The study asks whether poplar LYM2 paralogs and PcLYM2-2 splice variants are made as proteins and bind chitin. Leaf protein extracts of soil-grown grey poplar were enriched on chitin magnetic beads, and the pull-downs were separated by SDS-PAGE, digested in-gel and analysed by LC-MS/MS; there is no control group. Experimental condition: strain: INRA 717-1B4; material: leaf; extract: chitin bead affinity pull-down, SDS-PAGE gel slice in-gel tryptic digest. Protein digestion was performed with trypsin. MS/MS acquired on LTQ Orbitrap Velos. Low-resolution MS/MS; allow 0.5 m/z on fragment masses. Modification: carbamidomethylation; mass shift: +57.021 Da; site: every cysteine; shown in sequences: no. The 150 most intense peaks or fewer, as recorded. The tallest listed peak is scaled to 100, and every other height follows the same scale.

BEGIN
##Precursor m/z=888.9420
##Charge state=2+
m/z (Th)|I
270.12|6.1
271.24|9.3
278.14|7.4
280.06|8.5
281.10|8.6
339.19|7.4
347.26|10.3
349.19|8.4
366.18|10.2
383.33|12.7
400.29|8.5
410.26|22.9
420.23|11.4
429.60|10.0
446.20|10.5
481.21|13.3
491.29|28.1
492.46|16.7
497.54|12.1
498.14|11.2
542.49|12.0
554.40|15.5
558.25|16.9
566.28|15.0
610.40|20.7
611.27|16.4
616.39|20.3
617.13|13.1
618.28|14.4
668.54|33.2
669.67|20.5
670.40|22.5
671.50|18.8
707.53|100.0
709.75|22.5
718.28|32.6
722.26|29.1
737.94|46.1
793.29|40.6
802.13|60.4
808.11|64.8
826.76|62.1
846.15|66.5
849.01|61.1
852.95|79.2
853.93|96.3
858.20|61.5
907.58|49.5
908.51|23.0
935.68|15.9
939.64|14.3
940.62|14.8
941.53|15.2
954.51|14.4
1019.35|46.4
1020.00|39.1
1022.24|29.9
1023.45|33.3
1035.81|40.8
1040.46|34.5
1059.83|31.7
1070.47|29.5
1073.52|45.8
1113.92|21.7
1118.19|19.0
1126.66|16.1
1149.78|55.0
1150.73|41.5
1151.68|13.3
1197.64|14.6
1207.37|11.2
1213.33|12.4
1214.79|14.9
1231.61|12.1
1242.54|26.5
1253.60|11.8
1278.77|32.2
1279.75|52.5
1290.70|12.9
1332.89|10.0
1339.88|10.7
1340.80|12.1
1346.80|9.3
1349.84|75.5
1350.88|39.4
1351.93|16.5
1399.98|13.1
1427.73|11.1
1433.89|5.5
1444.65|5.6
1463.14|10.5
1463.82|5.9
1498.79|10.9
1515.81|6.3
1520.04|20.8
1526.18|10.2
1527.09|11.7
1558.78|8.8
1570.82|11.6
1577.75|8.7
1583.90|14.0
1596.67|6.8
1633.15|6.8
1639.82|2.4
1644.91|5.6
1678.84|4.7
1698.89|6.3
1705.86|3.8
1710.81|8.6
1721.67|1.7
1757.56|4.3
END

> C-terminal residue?
Lysine, K.

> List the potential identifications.
VGTGLAENQSLSEAWSK [99%]

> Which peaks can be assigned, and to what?
y6 707.53 | y12 1349.84 | y10 1149.78 | y8 907.58 | y10 13C 1150.73 | y9 1035.81 | y12 13C 1350.88 | y11 1278.77 | y4 491.29 | y8 13C 908.51 | y14 1520.04 | b7-H2O 610.40 | b10-NH3 940.62 | b10-H2O 939.64 | b14-NH3 1340.80 | y3 420.23 | b14-H2O 1339.88 | y13 1463.14 | a5 400.29 | a15 1515.81

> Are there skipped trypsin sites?
No.

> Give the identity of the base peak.
m/z 707.53 represents y6, namely the last 6 residues (SEAWSK), charge 1+.

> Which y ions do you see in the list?
y3, y4, y6, y8, y9, y10, y11, y12, y13 and y14.

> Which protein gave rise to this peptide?
Photosystem II CP47 reaction center protein (psbB, A4GYT7, Populus trichocarpa), residues 288 to 304; number of other genes with the same peptide: 5.